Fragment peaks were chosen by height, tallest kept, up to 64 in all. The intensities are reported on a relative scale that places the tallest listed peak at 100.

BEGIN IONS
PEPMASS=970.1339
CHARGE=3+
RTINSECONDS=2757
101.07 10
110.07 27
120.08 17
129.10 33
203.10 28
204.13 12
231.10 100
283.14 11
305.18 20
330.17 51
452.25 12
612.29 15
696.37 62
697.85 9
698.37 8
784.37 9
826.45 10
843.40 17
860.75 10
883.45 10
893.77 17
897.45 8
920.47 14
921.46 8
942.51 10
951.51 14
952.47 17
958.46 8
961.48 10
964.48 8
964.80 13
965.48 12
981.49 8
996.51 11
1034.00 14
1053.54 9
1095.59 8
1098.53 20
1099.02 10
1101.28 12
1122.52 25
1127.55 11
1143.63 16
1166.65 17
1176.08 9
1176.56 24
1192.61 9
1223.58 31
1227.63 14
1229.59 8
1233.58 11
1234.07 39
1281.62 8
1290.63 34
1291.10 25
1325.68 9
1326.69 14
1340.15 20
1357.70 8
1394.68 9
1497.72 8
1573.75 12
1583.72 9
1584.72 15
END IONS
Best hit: TEVIDGVEHFVVSCGITSDSHPFFTGK
Conf.: 99%
PTMs: none
Monoisotopic mass: 2907.3749 Da
Precursor mass error: +1.7 ppm
Explained intensity: 53%
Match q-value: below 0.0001
Source protein: 50S ribosomal protein L31 (Amuc_1430, B2UKX9)
Protein's organism: Akkermansia muciniphila
Measured neutral mass: 2907.380 Da
Peak identities: 110.07 (imm. H), 120.08 (imm. F), 129.10 (y1-H2O), 203.10 (a2), 204.13 (y2), 231.10 (b2), 305.18 (y3), 330.17 (b3), 452.25 (y4), 612.29 (y11 2+), 696.37 (y6), 697.85 (b13-H2O 2+), 843.40 (b8), 920.47 (y8), 964.48 (precursor-NH3 3+), 1122.52 (y10), 1127.55 (b10), 1223.58 (y11), 1233.58 (y23 2+), 1281.62 (y24-NH3 2+), 1325.68 (b12), 1326.69 (b12 M+1), 1394.68 (b13-H2O), 1497.72 (b14-H2O), 1583.72 (y15), 1584.72 (y15 M+1)

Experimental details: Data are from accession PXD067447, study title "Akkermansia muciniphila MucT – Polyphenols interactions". The sample analysed here came from Akkermansia muciniphila ATCC BAA-835. Experimental condition: strain: MucT (ATCC BAA-835); material: cells; medium: basal medium; treatment: vehicle control; time: 12 h. The protease used was trypsin. Data were collected with HCD fragmentation on Orbitrap Exploris 480.